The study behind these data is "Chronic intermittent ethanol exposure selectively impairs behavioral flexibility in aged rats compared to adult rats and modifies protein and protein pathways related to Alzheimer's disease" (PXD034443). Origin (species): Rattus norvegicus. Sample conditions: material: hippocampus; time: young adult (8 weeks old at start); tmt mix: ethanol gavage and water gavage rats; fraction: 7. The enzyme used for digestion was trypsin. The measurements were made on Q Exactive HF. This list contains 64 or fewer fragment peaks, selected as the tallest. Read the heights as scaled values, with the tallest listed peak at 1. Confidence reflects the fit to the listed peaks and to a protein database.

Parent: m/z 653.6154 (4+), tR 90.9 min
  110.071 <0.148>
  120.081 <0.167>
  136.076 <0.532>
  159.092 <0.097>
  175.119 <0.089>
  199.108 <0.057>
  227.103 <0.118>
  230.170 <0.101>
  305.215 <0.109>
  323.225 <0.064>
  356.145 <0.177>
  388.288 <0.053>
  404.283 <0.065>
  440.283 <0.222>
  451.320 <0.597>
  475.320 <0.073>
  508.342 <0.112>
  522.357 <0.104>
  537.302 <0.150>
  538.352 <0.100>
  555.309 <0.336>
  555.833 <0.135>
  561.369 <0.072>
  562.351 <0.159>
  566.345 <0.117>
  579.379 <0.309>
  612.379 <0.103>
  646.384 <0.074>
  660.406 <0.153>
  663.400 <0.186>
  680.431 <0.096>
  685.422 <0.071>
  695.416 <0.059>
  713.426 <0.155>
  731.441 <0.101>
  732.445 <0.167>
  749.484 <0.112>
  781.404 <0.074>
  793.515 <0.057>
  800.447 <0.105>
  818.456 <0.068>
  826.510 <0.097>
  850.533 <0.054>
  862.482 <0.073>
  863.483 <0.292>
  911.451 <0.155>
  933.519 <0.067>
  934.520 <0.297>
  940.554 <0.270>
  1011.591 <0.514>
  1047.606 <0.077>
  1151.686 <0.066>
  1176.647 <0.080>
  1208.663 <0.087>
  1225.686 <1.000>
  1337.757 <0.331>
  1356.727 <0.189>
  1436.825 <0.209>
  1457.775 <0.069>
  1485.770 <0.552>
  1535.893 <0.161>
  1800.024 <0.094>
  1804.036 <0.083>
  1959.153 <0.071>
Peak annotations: 1225.686 = b9, 451.320 = y1, 1485.770 = b11, 136.076 = imm Y, 1011.591 = b7, 579.379 = y2, 940.554 = b6, 1356.727 = b10, 562.351 = y2-NH3, 713.426 = b4, 110.071 = imm H, 555.833 = b8^2, 749.484 = y4, 305.215 = cleaved tag, 612.379 = b3, 826.510 = b5, 1208.663 = b9-NH3, 475.320 = b2, 561.369 = y2-H2O, 1457.775 = a11, 695.416 = b4-H2O, 850.533 = y5
Interpretation: (tmtpro)-GLHTLNAVDMELYTGLQK(tmtpro)
Estimated confidence: secure
Molecular formula: C104[13C]14H193N25[15N]4O34S
Error: -0.4 ppm
Matched intensity: 50%
Cleavages seen: 14 of 17
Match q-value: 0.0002
Protein match: NT-3 growth factor receptor (Ntrk3, Q03351)
Protein positions: 90-107
Organism: Rattus norvegicus
Stretches of unproven order: G1-L2, L12-Y13, G15-L16
Apparently also in the isolation window: (tmtpro)-YSPEEIAMATVTALR [z=3] - 175.119 = y1, 555.309 = b2, 660.406 = y6, 731.441 = y7, 781.404 = b4, 862.482 = y8, 933.519 = y9